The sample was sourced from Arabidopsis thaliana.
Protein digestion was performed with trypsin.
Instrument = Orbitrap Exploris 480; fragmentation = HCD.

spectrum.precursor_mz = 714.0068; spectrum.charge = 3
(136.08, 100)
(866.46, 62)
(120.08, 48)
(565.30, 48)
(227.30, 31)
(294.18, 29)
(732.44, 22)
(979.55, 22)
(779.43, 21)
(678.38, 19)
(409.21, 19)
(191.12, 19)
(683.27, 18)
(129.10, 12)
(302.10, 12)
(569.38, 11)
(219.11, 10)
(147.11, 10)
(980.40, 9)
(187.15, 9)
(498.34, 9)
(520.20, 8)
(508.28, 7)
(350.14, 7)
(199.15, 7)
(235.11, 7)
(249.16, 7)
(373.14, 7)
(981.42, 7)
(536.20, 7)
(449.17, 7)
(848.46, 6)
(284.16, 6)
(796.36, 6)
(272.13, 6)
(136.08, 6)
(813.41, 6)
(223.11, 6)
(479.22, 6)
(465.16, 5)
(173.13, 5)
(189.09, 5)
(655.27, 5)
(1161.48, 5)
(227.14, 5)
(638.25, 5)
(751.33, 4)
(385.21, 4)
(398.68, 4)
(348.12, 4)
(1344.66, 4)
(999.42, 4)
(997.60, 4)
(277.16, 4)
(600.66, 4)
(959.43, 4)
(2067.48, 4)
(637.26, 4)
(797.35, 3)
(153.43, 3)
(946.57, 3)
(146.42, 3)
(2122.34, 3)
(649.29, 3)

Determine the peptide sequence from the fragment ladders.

Precursor m/z = 714.0068, charge = 3+, neutral mass = 2138.999 Da.

y ladder, starting at 19.018 for water plus a proton, read from the C-terminus:
y1 147.11: +128.09 = K
y2 294.18: +147.07 = F
y3 409.21: +115.03 = D
y4 508.28: +99.07 = V
y5 565.30: +57.02 = G
y6 678.38: +113.08 = L/I
y7 779.43: +101.05 = T
y8 866.46: +87.03 = S
y9 979.55: +113.09 = L/I
y? 1344.66: +365.11 = residues not identified by this step
Difference between MH+ and the last y ion: 795.35 = residues not identified by this step

b series | from N-terminus | start H+ (1.007):
b2 219.11: +218.10 = a gap that fits A + F (order open)
b4 449.17: +230.06 = a gap consistent with D + D
b5 520.20: +71.03 = A
b6 683.27: +163.07 = Y
b7 796.36: +113.09 = L/I
b? 1161.48: +365.12 = residues not identified by this step

So far the sequence reads <218.10><230.06>AYL<365.12>LSTLGVDFK, with masses in place of the unread parts. L is written for L/I.

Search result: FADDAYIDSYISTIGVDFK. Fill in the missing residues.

218.10 = FA (calculated 218.106)
230.06 = DD (calculated 230.054)
365.12 = DSY (calculated 365.122)
The whole peptide comes to 2139.005 Da, against 2138.999 measured.

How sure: 0.99
Annotation:
147.11	y(1)
294.18	y(2)
409.21	y(3)
508.28	y(4)
565.30	y(5)
678.38	y(6)
779.43	y(7)
866.46	y(8)
979.55	y(9)
1344.66	y(12)
219.11	b(2)
449.17	b(4)
520.20	b(5)
683.27	b(6)
796.36	b(7)
1161.48	b(10)
129.10	y(1)-H2O
277.16	y(2)-NH3
848.46	y(8)-H2O
980.40	b(9)-H2O
191.12	a(2)
189.09	internal ST
235.11	internal AY
272.13	internal GVD
302.10	internal ADD
350.14	internal DAY
373.14	internal ADDA
385.21	internal IGVD
465.16	internal DDAY
120.08	immonium F
136.08	immonium Y